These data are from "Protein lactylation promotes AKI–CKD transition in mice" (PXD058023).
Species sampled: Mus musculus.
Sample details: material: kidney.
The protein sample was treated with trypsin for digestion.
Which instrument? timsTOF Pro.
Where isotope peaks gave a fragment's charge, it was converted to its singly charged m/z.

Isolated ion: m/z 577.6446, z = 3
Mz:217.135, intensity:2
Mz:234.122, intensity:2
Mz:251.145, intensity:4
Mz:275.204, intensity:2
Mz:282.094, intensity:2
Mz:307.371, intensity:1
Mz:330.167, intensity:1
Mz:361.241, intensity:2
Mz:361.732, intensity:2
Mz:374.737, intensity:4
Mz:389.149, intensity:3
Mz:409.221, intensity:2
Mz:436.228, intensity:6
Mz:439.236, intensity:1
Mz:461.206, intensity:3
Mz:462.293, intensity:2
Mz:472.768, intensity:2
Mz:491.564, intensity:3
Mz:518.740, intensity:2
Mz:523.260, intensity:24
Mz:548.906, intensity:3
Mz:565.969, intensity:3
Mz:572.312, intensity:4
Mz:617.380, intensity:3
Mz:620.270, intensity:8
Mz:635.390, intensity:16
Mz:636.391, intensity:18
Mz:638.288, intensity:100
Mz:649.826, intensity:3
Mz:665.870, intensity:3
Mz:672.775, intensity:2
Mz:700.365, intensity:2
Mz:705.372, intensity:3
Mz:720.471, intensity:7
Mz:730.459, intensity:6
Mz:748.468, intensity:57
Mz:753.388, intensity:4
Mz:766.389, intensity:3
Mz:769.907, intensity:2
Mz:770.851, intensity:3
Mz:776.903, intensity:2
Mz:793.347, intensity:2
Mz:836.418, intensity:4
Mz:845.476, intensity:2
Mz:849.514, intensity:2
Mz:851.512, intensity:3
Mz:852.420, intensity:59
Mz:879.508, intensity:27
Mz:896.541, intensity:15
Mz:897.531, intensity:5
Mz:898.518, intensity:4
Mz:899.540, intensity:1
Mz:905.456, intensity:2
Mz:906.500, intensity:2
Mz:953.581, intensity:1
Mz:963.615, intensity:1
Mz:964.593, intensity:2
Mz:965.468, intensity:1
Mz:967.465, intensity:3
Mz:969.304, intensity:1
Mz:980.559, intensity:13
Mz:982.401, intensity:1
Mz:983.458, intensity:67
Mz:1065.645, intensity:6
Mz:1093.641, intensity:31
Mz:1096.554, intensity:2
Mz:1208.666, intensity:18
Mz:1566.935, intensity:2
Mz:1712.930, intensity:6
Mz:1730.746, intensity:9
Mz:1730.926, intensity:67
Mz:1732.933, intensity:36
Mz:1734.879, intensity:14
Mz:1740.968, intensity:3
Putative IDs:
1. LLHGTLIMK[hydroxyisobutyryl]DSNFR 90%
Chemical formula: C77H127N21O22S; Mass error: -3.8 ppm; Intensity explained: 71%; Cleavages seen: 7 of 13; Protein's organism: Mus musculus
Assigned peaks:
330.167	internal-K[hydroxyisobutyryl]D
374.737	b7++
409.221	internal-LHGT
436.228	y3
461.206	internal-MK[hydroxyisobutyryl]D
523.260	y4
617.380	b6-H2O
620.270	y5-H2O
635.390	b6
638.288	y5
705.372	b12++
720.471	a7
730.459	b7-H2O
748.468	b7
769.907	b13-H2O++
851.512	a8
852.420	y6
879.508	b8
983.458	y7
1065.645	a9
1093.641	b9
1208.666	b10
1730.926	precursor